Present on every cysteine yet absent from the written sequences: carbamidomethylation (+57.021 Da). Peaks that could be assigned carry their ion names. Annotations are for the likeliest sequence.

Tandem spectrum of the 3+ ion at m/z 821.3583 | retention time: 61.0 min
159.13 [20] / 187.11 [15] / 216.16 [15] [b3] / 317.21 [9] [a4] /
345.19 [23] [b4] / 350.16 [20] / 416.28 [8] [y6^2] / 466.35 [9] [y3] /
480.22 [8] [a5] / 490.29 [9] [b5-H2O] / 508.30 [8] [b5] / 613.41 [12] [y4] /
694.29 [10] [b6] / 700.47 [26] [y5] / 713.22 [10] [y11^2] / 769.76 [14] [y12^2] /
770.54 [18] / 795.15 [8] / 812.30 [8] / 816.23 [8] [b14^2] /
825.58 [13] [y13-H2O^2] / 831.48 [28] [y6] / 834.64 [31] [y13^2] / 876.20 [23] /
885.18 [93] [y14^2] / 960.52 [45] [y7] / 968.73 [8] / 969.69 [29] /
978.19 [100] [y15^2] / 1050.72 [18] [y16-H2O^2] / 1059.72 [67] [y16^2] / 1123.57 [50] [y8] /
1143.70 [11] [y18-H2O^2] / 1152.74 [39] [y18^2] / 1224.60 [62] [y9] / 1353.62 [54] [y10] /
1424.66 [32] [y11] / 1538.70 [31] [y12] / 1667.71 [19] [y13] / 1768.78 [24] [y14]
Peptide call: SAGEYWTENAETYEMSFYKR
Assignment confidence: confident
Modifications: none
Formula: C110H152N26O37S
Calculated mass: 2461.0532 Da
Intensity explained: 86%
Bonds covered: 16 of 19
Protein: Voltage-dependent calcium channel subunit alpha-2/delta-1 isoform X1 (CACNA2D1, A0ABM5GGN8)
Location: 749-768
Organism: Pogona vitticeps
Observed mass: 2461.053 Da

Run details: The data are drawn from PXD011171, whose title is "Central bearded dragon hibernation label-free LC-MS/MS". Sample: Pogona vitticeps. Protein digestion was performed with trypsin. Acquisition was done on Orbitrap Fusion Lumos. Fragment m/z values are accurate only to about 0.5.